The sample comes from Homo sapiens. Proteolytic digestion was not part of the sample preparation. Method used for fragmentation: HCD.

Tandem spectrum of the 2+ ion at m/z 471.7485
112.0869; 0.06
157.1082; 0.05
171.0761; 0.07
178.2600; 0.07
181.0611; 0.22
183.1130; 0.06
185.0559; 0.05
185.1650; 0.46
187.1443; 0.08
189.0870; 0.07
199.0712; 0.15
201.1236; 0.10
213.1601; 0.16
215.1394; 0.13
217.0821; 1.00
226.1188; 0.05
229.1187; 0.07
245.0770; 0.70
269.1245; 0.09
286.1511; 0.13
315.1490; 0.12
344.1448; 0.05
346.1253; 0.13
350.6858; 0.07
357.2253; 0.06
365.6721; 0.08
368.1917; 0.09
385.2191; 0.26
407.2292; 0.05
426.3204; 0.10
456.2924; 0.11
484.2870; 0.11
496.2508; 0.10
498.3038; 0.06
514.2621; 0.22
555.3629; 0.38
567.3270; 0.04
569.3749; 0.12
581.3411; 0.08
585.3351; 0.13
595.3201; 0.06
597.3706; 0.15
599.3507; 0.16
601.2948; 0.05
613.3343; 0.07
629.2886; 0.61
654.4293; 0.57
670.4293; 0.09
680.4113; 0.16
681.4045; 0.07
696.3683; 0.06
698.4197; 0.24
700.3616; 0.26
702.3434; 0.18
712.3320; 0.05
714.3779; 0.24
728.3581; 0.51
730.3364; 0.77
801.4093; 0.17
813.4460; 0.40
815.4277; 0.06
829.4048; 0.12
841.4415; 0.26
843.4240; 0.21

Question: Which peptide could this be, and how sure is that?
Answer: EVDLRDPV [near certain, 98%]

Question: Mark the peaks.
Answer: 215.1394 (y2), 599.3507 (y5), 714.3779 (y6), 813.4460 (y7), 407.2292 (y7²⁺), 229.1187 (b2), 344.1448 (b3), 613.3343 (b5), 728.3581 (b6), 581.3411 (y5-H2O), 696.3683 (y6-H2O), 595.3201 (b5-H2O), 201.1236 (a2), 585.3351 (a5), 700.3616 (a6), 112.0869 (imm(R-NH3))

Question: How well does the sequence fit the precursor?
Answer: With a calculated m/z of 471.7482, the error comes to +0.7 ppm.

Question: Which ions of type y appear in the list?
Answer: y2, y5, y6 and y7.

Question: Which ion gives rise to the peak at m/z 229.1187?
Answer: mz=229.1187; ion=b2; description=the first 2 residues (EV), charge 1+

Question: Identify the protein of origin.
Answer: Protein PTHB1 (BBS9, Q3SYG4), residues 71 to 78.